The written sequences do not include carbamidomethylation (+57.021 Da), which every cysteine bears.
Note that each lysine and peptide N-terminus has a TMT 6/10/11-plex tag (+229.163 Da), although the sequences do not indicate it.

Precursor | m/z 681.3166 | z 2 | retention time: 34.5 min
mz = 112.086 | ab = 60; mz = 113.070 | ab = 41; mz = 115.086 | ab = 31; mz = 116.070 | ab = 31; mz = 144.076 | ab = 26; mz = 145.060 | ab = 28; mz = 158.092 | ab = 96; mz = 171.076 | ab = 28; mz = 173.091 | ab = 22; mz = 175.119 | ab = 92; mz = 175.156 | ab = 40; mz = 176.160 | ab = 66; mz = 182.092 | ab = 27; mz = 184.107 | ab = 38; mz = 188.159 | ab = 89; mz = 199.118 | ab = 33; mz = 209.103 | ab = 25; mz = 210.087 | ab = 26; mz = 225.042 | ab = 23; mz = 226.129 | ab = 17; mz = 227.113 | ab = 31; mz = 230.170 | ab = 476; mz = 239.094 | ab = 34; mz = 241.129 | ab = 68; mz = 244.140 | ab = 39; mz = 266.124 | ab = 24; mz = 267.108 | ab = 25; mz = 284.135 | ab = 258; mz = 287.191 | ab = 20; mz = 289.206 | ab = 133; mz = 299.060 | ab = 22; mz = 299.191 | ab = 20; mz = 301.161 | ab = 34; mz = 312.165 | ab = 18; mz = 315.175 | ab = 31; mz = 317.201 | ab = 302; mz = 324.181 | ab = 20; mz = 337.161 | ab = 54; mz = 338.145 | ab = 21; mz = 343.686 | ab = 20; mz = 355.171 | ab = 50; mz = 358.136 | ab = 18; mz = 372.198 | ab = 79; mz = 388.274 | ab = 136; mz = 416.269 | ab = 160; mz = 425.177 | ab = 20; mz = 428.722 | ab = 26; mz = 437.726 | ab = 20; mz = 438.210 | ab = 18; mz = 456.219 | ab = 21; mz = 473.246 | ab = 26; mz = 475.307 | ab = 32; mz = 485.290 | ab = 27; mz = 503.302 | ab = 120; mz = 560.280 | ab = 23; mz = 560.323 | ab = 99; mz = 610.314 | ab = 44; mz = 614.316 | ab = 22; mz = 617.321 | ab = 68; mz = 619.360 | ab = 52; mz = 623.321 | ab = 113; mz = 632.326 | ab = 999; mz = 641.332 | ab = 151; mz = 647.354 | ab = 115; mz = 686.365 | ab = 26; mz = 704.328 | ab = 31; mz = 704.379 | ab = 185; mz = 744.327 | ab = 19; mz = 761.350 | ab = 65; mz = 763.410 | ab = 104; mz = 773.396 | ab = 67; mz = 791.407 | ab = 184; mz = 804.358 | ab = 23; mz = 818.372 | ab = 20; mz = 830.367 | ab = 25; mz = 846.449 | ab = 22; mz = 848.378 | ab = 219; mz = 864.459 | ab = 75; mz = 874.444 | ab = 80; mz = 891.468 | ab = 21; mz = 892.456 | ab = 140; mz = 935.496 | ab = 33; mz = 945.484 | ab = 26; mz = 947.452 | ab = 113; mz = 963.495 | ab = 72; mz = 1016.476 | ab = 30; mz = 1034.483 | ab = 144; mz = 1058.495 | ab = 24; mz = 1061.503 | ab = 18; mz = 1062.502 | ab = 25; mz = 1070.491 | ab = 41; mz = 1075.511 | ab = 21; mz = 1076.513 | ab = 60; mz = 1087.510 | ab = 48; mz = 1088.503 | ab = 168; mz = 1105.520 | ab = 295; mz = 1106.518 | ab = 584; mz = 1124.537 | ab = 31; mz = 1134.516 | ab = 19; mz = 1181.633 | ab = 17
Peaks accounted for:
| m/z | ion |
|---|---|
| 175.119 | y1 +R |
| 317.201 | b1 +S |
| 416.269 | b2 +V |
| 503.302 | b3 +S |
| 560.323 | b4 +G |
| 647.354 | b5 +S |
| 704.379 | b6 +G |
| 791.407 | b7 +S |
| 892.456 | b8 +T |
| 963.495 | b9 +A |
| 158.092 | y1-17 |
| 244.140 | y2-98 |
| 301.161 | y3-98 |
| 372.198 | y4-98 |
| 473.246 | y5-98 |
| 560.280 | y6-98 |
| 704.328 | y8-98 |
| 761.350 | y9-98 |
| 848.378 | y10-98 |
| 947.452 | y11-98 |
| 485.290 | b3-18 |
| 686.365 | b6-18 |
| 773.396 | b7-18 |
| 874.444 | b8-18 |
| 945.484 | b9-18 |
| 289.206 | a1 |
| 388.274 | a2 |
| 475.307 | a3 |
| 619.360 | a5 |
| 763.410 | a7 |
| 864.459 | a8 |
| 935.496 | a9 |
| 632.326 | prec-98^2+ |
| 145.060 | int. SG |
| 173.091 | int. TA |
| 112.086 | imm(R-17) |
| 230.170 | whole tag |
Candidate peptides: {"SVSGSGSTAGS[Phospho]R": "99%"}
PTMs: phosphorylation on S11
Chemical formula: C47[13C]4H90N16[15N]O24P
Theoretical neutral mass: 1360.6187 Da
Error: -0.0 ppm
Matched intensity: 57%
From protein: Plectin (PLEC, Q15149)
Specificity: one end was not made by the enzyme

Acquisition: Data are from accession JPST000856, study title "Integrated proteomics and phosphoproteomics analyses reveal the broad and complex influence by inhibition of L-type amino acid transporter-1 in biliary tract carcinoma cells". The material is from Homo sapiens. Sample conditions: strain: KKU-213; material: biliary tract cancer cells; extract: whole proteome. Digestion was done with trypsin. Instrument for these spectra: Q Exactive.